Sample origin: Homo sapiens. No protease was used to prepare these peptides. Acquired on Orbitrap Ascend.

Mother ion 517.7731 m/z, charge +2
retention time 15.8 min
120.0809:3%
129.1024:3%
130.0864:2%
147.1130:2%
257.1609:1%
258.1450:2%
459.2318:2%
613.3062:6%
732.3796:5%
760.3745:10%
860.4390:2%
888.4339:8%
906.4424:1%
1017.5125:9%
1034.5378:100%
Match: RTNSPGFQK
Assignment confidence: secure
Could also be: none found
Modifications: none
Theoretical neutral mass: 1033.5305 Da
Error: +1.1 ppm
Species: Homo sapiens
Neutral mass: 1033.532 Da
Peak annotations: [(147.1130, "y(1)"), (459.2318, "b(4)"), (613.3062, "b(6)"), (760.3745, "b(7)"), (888.4339, "b(8)"), (129.1024, "y(1)-H2O"), (130.0864, "y(1)-NH3"), (257.1609, "y(2)-H2O"), (258.1450, "y(2)-NH3"), (732.3796, "a(7)"), (860.4390, "a(8)"), (1034.5378, "parent"), (120.0809, "immonium F")]